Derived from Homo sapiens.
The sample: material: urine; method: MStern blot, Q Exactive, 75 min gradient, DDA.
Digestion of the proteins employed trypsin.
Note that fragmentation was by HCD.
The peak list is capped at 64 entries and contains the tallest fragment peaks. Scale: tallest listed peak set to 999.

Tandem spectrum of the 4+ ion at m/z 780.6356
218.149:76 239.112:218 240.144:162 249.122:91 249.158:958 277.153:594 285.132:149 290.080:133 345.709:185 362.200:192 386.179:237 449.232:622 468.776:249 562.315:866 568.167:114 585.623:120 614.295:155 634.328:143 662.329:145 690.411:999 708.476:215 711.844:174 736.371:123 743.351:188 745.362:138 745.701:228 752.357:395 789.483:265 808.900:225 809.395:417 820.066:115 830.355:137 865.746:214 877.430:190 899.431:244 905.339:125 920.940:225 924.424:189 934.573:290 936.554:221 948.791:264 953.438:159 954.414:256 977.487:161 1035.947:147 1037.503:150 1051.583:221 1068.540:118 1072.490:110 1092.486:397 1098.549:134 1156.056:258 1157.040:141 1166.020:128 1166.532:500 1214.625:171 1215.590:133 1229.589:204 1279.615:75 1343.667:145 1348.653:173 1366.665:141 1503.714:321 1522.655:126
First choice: LYFTHFDLELSHLC(+57.02)EYDFVKLSSGAK [0.99]
Mods: carbamidomethylation on C14
Chemical formula: C145H211N33O42S
Calculated mass: 3118.5110 Da
Mass error: +0.7 ppm
Backbone bonds with an ion: 22 of 25
Protein match: Mannan-binding lectin serine protease 2 (MASP2, O00187)
Position in protein: 59-84
Observed mass: 3118.513 Da
Labelled peaks: 218.149 is y2; 239.112 is internal-TH; 249.122 is internal-FT; 249.158 is a2; 277.153 is b2; 285.132 is internal-HF; 290.080 is internal-C(+57.02)E; 345.709 is y7 2+; 362.200 is y4; 386.179 is internal-FTH; 449.232 is y5; 468.776 is y9 2+; 562.315 is y6; 568.167 is internal-C(+57.02)EYD; 614.295 is y16 3+; 634.328 is a5; 662.329 is b5; 690.411 is y7; 743.351 is b12-H2O 2+; 752.357 is b12 2+; 789.483 is y8; 808.900 is b13 2+; 809.395 is b6; 820.066 is y21 3+; 865.746 is y22 3+; 877.430 is y15 2+; 899.431 is y23 3+; 920.940 is y16 2+; 924.424 is b7; 936.554 is y9; 953.438 is b15 2+; 977.487 is y17 2+; 1037.503 is b8; 1051.583 is y10; 1092.486 is b17 2+; 1098.549 is y19 2+; 1156.056 is y20 2+; 1166.020 is b18 2+; 1166.532 is b9; 1214.625 is y11; 1229.589 is y21 2+; 1279.615 is b10; 1343.667 is y12; 1348.653 is y23 2+; 1366.665 is b11; 1503.714 is b12